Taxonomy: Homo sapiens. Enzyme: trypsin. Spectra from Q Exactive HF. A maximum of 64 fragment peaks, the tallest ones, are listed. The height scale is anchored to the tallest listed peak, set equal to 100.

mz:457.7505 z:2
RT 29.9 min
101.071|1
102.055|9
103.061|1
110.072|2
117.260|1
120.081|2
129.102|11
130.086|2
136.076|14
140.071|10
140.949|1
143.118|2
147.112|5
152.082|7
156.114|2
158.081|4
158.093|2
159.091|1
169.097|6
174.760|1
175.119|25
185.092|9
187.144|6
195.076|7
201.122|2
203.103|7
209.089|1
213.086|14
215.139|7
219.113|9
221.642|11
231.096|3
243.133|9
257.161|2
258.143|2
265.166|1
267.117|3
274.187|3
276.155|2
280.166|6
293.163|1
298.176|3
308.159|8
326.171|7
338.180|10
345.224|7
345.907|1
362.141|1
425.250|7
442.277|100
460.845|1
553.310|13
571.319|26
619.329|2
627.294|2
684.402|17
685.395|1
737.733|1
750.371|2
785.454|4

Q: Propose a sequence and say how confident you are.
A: ETIEPAVR
Confidence: very high, 99%

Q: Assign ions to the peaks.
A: y1 (175.119), y2 (274.187), y3 (345.224), y4 (442.277), y4++ (221.642), y5 (571.319), y6 (684.402), y7 (785.454), b2 (231.096), y1-NH3 (158.093), y2-NH3 (257.161), y4-NH3 (425.250), y5-H2O (553.310), b2-H2O (213.086), b3-H2O (326.171), a1 (102.055), a2 (203.103), int(PA) (169.097), int(TI-CO) (187.144), int(TI) (215.139), int(IE) (243.133)

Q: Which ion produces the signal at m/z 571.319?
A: Identity of m/z 571.319: y5 - the last 5 residues (EPAVR), charge 1+.

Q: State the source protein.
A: Extended synaptotagmin-2 (ESYT2, A0FGR8), residues 219 to 226.

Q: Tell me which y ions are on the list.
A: y1, y2, y3, y4, y5, y6 and y7.

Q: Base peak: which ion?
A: m/z: 442.277 | Ion: y4 | Description: the last 4 residues (PAVR), charge 1+